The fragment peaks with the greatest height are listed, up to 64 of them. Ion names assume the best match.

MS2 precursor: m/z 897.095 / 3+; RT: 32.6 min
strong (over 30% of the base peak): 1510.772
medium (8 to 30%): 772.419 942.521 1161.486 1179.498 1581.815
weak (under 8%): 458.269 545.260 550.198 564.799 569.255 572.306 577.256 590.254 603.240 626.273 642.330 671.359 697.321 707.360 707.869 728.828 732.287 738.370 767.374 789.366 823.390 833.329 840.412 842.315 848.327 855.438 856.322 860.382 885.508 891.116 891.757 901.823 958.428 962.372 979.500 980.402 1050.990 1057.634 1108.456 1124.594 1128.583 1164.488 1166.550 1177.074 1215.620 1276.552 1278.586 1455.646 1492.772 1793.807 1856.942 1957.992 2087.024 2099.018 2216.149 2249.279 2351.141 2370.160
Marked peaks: 458.269 is y_4, 572.306 is y_5, 772.419 is y_7, 885.508 is y_8, 942.521 is y_9, 1128.583 is y_11, 564.799 is y_11++, 1215.620 is y_12, 707.360 is y_14++, 1510.772 is y_15, 1581.815 is y_16, 855.438 is y_17++, 1856.942 is y_18, 1957.992 is y_19, 979.500 is y_19++, 2087.024 is y_20, 2370.160 is y_23, 603.240 is b_6, 732.287 is b_7, 833.329 is b_8, 980.402 is b_9, 1108.456 is b_10, 1179.498 is b_11, 1276.552 is b_12, 1492.772 is y_15-H2O, 1177.074 is y_23-NH3++, 1161.486 is b_11-H2O, 569.255 is int(PPTSGE)
Top hit: GFDPGEETFQAPPTSGEGLTVNVDPK, high, 99%
Molecular formula: C118H177N29O43 | Theoretical neutral mass: 2688.2555 Da | Explained intensity: 77% | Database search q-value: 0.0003 | Measured neutral mass: 2688.263 Da | Residues whose order the peaks leave open: G1-D3, P4-E6, P13-T14, G16-E17, T20-V21, V23-K26

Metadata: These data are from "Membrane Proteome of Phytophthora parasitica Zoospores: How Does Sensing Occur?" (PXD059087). Taxonomy: Phytophthora nicotianae. Digest: trypsin. Spectrometer: timsTOF Pro.